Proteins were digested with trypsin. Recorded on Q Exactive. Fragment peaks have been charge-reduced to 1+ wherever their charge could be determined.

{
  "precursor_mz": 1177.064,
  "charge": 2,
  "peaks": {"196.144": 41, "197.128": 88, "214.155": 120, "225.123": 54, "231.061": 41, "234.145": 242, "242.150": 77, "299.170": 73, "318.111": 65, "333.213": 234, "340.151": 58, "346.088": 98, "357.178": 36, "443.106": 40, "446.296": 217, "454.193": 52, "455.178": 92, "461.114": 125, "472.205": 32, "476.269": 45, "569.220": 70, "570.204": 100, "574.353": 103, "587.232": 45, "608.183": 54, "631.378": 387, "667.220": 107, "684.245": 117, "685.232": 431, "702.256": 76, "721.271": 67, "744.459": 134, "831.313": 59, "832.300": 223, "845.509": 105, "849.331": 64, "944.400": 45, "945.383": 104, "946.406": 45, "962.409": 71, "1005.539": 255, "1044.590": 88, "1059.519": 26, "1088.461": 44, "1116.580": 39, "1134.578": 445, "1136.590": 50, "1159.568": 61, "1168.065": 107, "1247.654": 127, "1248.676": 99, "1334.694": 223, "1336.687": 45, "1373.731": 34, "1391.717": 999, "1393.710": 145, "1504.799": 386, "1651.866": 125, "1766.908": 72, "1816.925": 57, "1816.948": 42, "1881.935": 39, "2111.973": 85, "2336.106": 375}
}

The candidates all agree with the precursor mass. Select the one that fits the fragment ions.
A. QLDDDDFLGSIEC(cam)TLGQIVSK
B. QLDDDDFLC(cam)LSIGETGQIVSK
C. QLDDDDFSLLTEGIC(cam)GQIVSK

A fits best.

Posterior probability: 99%
Peak labels:
- 214.155: a2
- 225.123: b2-17
- 231.061: internal DD
- 234.145: y2
- 242.150: b2
- 299.170: internal LGQ
- 333.213: y3
- 340.151: b3-17
- 346.088: internal DDD
- 357.178: b3
- 446.296: y4
- 454.193: b4-18
- 455.178: b4-17
- 461.114: internal DDDD
- 472.205: b4
- 569.220: b5-18
- 570.204: b5-17
- 574.353: y5
- 587.232: b5
- 631.378: y6
- 684.245: b6-18
- 685.232: b6-17
- 702.256: b6
- 744.459: y7
- 831.313: b7-18
- 832.300: b7-17
- 845.509: y8
- 849.331: b7
- 944.400: b8-18
- 945.383: b8-17
- 962.409: b8
- 1005.539: y9
- 1088.461: b10-18
- 1116.580: y10-18
- 1134.578: y10
- 1168.065: parent-18^2
- 1247.654: y11
- 1334.694: y12
- 1391.717: y13
- 1504.799: y14
- 1651.866: y15
- 1766.908: y16
- 1881.935: y17
- 2111.973: y19